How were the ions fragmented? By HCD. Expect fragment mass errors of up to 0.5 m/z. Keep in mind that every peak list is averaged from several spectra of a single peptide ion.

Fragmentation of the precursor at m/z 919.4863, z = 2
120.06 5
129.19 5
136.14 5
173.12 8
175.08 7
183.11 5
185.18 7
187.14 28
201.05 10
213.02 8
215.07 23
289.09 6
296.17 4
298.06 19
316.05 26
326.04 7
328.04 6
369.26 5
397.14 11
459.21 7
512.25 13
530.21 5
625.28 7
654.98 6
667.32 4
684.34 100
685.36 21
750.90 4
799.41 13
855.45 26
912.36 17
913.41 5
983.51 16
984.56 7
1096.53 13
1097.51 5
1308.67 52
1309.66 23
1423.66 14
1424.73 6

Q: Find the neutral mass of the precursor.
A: 1836.958 Da, where the mass equals 2 times (m/z − 1.00728).

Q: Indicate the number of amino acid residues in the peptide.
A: Residue count: 18.

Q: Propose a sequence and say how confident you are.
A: TLTVDPDLALDPQGLGGR
Posterior probability: 99%
Other contenders: none found

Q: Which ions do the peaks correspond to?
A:
y1	175.08
a2	187.14
b2	215.07
y3	289.09
b3-H2O	298.06
b3	316.05
b4-H2O	397.14
y5	459.21
b5-H2O	512.25
b5	530.21
y13^2+	654.98
y7-NH3	667.32
y7	684.34
y7 isotope	685.36
y8	799.41
b8	855.45
y9	912.36
y9 isotope	913.41
y10	983.51
y10 isotope	984.56
y11	1096.53
y11 isotope	1097.51
y13	1308.67
y13 isotope	1309.66
y14	1423.66
y14 isotope	1424.73

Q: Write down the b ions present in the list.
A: b2, b3, b5 and b8.

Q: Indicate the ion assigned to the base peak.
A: m/z 684.34 is assigned as y7, that is, the last 7 residues (PQGLGGR), charge 1+.

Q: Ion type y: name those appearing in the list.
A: y1, y3, y5, y7, y8, y9, y10, y11, y13 and y14.

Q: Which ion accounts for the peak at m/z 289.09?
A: The peak at m/z 289.09 comes from y3, that is, the last 3 residues (GGR), charge 1+.